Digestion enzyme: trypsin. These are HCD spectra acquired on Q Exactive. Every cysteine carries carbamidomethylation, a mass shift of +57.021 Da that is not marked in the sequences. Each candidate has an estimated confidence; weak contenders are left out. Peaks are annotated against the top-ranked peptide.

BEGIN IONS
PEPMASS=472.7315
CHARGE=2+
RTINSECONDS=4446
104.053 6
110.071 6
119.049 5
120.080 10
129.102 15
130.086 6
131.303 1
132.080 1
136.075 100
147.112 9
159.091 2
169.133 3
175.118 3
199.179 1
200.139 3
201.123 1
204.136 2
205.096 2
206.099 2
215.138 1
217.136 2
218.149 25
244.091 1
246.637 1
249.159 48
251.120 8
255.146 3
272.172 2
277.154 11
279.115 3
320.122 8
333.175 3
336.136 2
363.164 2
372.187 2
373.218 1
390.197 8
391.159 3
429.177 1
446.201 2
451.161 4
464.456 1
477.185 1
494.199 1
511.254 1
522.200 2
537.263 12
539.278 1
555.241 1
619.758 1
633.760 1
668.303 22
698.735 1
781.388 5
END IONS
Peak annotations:
147.112  y1
218.149  y2
333.175  y3
390.197  y4
537.263  y5
668.303  y6
781.388  y7
277.154  b2
129.102  y1-H2O
130.086  y1-NH3
200.139  y2-H2O
201.123  y2-NH3
372.187  y4-H2O
249.159  a2
205.096  internal-FG
244.091  internal-GDA
251.120  internal-MF-CO
279.115  internal-MF
320.122  internal-FGD
336.136  internal-MFG
391.159  internal-FGDA
451.161  internal-MFGD
104.053  imm. M
120.080  imm. F
136.075  imm. Y
Potential peptides:
1. YLMFGDAK, probability 0.99
PTMs: none; Formula: C44H65N9O12S; Calculated monoisotopic mass: 943.4473 Da; Precursor mass error: +1.2 ppm; Explained intensity: 85%; Bonds covered: 7 of 7; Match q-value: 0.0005; Precursor neutral mass: 943.448 Da; Stretches of unproven order: none